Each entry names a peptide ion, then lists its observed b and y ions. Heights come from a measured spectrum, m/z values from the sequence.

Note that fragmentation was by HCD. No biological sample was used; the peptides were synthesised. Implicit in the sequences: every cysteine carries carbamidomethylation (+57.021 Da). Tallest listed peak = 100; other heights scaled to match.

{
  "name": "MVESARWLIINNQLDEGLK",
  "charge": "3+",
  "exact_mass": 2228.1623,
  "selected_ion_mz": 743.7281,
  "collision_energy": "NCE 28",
  "data": [[1000.034,100,"y17++"],[1086.576,54,"b9"],[1030.516,51,"y9"],[973.492,44,"b8"],[916.473,29,"y8"],[674.372,29,"y6"],[1143.600,26,"y10"],[231.116,26,"b2"],[487.250,24,"b8++"],[935.513,23,"y16++"],[1049.568,21,"y18++"],[802.430,16,"y7"],[561.288,15,"y5"],[860.408,15,"b7"],[147.113,14,"y1"],[856.478,13,"y14++"],[1199.661,13,"b10"],[446.261,11,"y4"],[543.792,11,"b9++"],[317.218,10,"y3"],[1256.684,10,"y11"],[891.997,8,"y15++"],[1313.703,7,"b11"],[360.159,7,"b3"],[572.304,6,"y10++"],[600.334,6,"b10++"],[430.708,5,"b7++"],[778.406,4,"b13++"],[515.762,4,"y9++"],[628.846,3,"y11++"]]
}

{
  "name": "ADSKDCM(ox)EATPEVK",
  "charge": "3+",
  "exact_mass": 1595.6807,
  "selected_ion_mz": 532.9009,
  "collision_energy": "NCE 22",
  "data": [[705.816,100,"y12++"],[187.071,35,"b2"],[763.329,31,"y13++"],[573.324,29,"y5"],[477.171,26,"b8++"],[472.277,24,"y4"],[644.361,20,"y6"],[512.689,17,"b9++"],[773.404,11,"y7"],[246.181,10,"y2"],[563.213,9,"b10++"],[412.649,9,"b7++"],[662.300,7,"y11++"],[540.739,5,"y9++"],[460.723,4,"y8++"],[677.256,4,"b6"],[517.225,3,"b5"],[147.113,3,"y1"],[676.261,2,"b12++"],[287.166,2,"y5++"],[236.642,2,"y4++"],[274.103,2,"b3"],[824.291,2,"b7"],[953.334,2,"b8"],[1125.419,1,"b10"],[339.132,1,"b6++"],[598.252,1,"y10++"],[1024.371,1,"b9"],[725.795,1,"b13++"],[375.224,1,"y3"],[402.198,1,"b4"],[322.684,1,"y6++"],[1195.497,1,"y10"],[387.206,1,"y7++"],[920.439,1,"y8"]]
}

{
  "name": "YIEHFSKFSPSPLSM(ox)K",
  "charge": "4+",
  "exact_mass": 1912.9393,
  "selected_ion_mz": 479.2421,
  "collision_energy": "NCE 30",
  "data": [[591.317,100,"y5"],[296.162,78,"y5++"],[381.180,70,"y3"],[494.264,41,"y4"],[662.322,26,"b11++"],[277.155,18,"b2"],[570.280,15,"b9++"],[294.148,13,"y2"],[147.113,11,"y1"],[412.873,9,"b10+++"],[690.325,9,"b5"],[543.256,9,"b4"],[678.349,8,"y6"],[388.205,8,"y7++"],[777.357,7,"b6"],[540.940,6,"b14+++"],[618.806,6,"b10++"],[775.402,6,"y7"],[441.884,5,"b11+++"],[453.229,3,"b7++"],[686.352,3,"y12++"],[272.132,3,"b4++"],[546.605,3,"y14+++"],[503.590,2,"y13+++"],[1139.552,2,"b9"],[905.452,2,"b7"],[406.197,2,"b3"],[380.522,2,"b9+++"]]
}

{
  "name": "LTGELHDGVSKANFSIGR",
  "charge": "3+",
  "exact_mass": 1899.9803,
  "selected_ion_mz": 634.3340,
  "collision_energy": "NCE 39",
  "data": [[764.405,100,"y7"],[694.357,82,"y13++"],[693.368,80,"y6"],[979.532,70,"y9"],[432.257,70,"y4"],[1135.622,63,"y11"],[579.325,56,"y5"],[175.119,47,"y1"],[1250.649,45,"y12"],[215.139,35,"b2"],[232.140,24,"y2"],[892.500,21,"y8"],[345.224,20,"y3"],[894.455,17,"y17++"],[625.828,16,"y12++"],[401.203,15,"b4"],[1387.708,12,"y13"],[750.900,12,"y14++"],[766.373,11,"b7"],[843.932,11,"y16++"],[1078.600,10,"y10"],[568.315,9,"y11++"],[1137.590,8,"b11"],[823.394,8,"b8"],[490.270,8,"y9++"],[922.463,8,"b9"],[446.754,7,"y8++"],[272.160,5,"b3"],[651.346,5,"b6"],[1009.495,5,"b10"]]
}

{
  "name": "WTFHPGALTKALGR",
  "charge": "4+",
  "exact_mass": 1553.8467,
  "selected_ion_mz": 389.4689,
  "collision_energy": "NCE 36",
  "data": [[416.262,100,"y4"],[345.224,49,"y3"],[645.404,35,"y6"],[544.357,32,"y5"],[232.140,27,"y2"],[175.119,24,"y1"],[886.547,20,"y9"],[492.303,13,"y10++"],[758.488,11,"y7"],[443.777,9,"y9++"],[829.525,7,"y8"],[983.600,5,"y10"],[323.206,5,"y6++"],[379.748,5,"y7++"],[272.682,3,"y5++"],[415.266,2,"y8++"],[423.247,1,"y12+++"]]
}

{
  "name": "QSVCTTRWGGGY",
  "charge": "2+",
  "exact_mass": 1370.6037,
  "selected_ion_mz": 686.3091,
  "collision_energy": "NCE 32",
  "data": [[677.292,100,"b6"],[1057.452,68,"y9"],[897.421,47,"y8"],[1156.520,31,"y10"],[796.374,28,"y7"],[182.081,19,"y1"],[695.326,15,"y6"],[216.098,15,"b2"],[239.103,14,"y2"],[315.166,12,"b3"],[1243.552,11,"y11"],[595.772,7,"b11++"],[539.225,6,"y5"],[833.393,4,"b7"],[529.230,4,"y9++"],[296.124,4,"y3"],[353.146,3,"y4"],[475.197,2,"b4"],[1076.494,2,"b9"],[1019.473,1,"b8"],[578.764,1,"y10++"],[1133.516,1,"b10"]]
}

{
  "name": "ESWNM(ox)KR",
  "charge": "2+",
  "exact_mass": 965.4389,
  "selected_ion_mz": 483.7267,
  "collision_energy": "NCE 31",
  "data": [[175.119,100,"y1"],[419.205,69,"y6++"],[564.292,66,"y4"],[375.689,57,"y5++"],[750.372,39,"y5"],[303.214,36,"y2"],[450.249,24,"y3"],[217.082,10,"b2"],[837.404,10,"y6"],[282.650,9,"y4++"]]
}

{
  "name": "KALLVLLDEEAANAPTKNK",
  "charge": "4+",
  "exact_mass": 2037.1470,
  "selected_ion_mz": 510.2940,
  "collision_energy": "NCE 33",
  "data": [[525.376,100,"b5"],[638.460,97,"b6"],[644.312,78,"y12++"],[587.351,39,"y5"],[457.756,35,"y9++"],[426.307,33,"b4"],[700.854,31,"y13++"],[522.278,28,"y10++"],[586.799,27,"y11++"],[843.468,21,"y8"],[772.431,20,"y7"],[658.388,18,"y6"],[914.505,16,"y9"],[261.156,14,"y2"],[422.238,13,"y8++"],[313.223,12,"b3"],[147.113,10,"y1"],[866.571,6,"b8"],[386.719,6,"y7++"],[1043.548,6,"y10"],[751.544,6,"b7"],[757.396,6,"y14++"],[294.179,6,"y5++"],[389.251,5,"y3"],[490.298,4,"y4"],[319.734,3,"b6++"],[467.572,2,"y13+++"],[329.698,2,"y6++"],[505.267,2,"y14+++"],[995.614,2,"b9"],[200.139,2,"b2"]]
}

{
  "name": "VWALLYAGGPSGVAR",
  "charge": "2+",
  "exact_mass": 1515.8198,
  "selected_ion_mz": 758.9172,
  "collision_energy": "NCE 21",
  "data": [[700.374,100,"y8"],[934.474,78,"y10"],[771.411,68,"y9"],[643.352,52,"y7"],[1047.558,41,"y11"],[817.461,31,"b7"],[357.192,31,"b3"],[470.276,26,"b4"],[583.360,25,"b5"],[286.155,24,"b2"],[1231.679,23,"y13"],[586.331,18,"y6"],[175.119,16,"y1"],[246.156,16,"y2"]]
}

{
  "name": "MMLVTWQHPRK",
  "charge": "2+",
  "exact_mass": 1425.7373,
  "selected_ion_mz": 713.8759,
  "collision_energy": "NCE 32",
  "data": [[952.511,100,"y7"],[263.088,97,"b2"],[376.172,63,"b3"],[400.267,50,"y3"],[1051.580,45,"y8"],[851.464,39,"y6"],[537.326,31,"y4"],[1164.664,30,"y9"],[665.384,26,"y5"],[582.835,22,"y9++"],[526.293,16,"y8++"],[476.759,15,"y7++"],[648.356,13,"y10++"],[475.241,7,"b4"],[1295.704,5,"y10"],[1027.485,5,"b8"],[147.113,5,"y1"],[576.288,4,"b5"],[303.214,4,"y2"],[426.235,3,"y6++"],[640.823,3,"b10++"],[1280.639,2,"b10"],[890.426,1,"b7"],[762.368,1,"b6"]]
}